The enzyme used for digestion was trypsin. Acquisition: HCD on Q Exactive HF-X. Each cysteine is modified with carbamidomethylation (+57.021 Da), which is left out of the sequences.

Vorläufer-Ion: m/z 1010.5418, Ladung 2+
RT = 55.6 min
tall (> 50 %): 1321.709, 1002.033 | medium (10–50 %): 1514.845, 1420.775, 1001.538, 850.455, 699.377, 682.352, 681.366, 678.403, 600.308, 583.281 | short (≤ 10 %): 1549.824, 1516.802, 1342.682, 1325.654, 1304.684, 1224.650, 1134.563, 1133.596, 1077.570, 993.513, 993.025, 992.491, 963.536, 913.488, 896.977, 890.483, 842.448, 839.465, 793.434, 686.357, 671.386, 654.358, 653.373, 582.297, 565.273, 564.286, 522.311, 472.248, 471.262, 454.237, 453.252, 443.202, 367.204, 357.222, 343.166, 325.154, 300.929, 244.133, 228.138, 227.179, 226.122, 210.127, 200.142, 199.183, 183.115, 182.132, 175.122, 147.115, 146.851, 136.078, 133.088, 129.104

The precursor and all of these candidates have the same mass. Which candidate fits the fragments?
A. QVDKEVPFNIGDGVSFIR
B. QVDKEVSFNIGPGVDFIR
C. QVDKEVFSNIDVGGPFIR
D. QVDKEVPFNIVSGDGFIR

QVDKEVPFNIGDGVSFIR, choice A. Tally of matched b and y ions: 18 for A, 12 for B, 11 for C and 15 for D.

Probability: 0.99
Matched peaks:
175.12	y1
522.31	y4
678.40	y6
793.43	y7
850.46	y8
963.54	y9
1224.65	y11
1321.71	y12
1420.78	y13
1549.82	y14
839.47	y15++
896.98	y16++
228.14	b2
343.17	b3
471.26	b4
600.31	b5
699.38	b6
1342.68	b12
1304.68	y12-NH3
210.13	b2-H2O
325.15	b3-H2O
453.25	b4-H2O
454.24	b4-NH3
582.30	b5-H2O
583.28	b5-NH3
681.37	b6-H2O
682.35	b6-NH3
1325.65	b12-NH3
200.14	a2
671.39	a6
1001.54	precursor-H2O++
1002.03	precursor-NH3++
244.13	int(DK)
472.25	int(VDKE)